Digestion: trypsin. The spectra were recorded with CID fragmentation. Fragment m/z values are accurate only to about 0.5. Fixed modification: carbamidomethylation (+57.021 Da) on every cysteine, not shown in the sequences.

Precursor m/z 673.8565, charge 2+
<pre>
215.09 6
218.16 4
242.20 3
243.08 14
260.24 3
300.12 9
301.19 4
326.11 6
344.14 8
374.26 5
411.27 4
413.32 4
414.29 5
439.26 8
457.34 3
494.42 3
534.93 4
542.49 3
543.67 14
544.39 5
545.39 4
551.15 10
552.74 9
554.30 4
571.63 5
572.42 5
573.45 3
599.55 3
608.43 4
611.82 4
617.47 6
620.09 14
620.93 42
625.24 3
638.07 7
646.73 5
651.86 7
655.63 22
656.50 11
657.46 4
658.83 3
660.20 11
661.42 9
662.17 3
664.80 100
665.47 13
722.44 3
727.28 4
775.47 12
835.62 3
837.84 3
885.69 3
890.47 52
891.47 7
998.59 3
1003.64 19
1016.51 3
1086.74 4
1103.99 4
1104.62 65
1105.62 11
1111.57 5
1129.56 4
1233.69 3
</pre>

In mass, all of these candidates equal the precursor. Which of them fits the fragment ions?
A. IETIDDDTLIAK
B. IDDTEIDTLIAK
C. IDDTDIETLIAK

Option A: IETIDDDTLIAK. Count the b and y ions that match: 16 for A, 9 for B and 8 for C.

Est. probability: 99%
Ion assignments:
- a2, 215.09
- y2, 218.16
- b2, 243.08
- b3-H2O, 326.11
- b3, 344.14
- b4-H2O, 439.26
- b4, 457.34
- a5, 544.39
- y10 2+, 552.74
- b5-H2O, 554.30
- y11 2+, 617.47
- y6, 660.20
- prec-H2O 2+, 664.80
- y7, 775.47
- y8, 890.47
- y8 13C, 891.47
- b9-H2O, 998.59
- y9, 1003.64
- b9, 1016.51
- y10-H2O, 1086.74
- y10, 1104.62
- y10 13C, 1105.62
- b10-H2O, 1111.57
- b10, 1129.56
- y11, 1233.69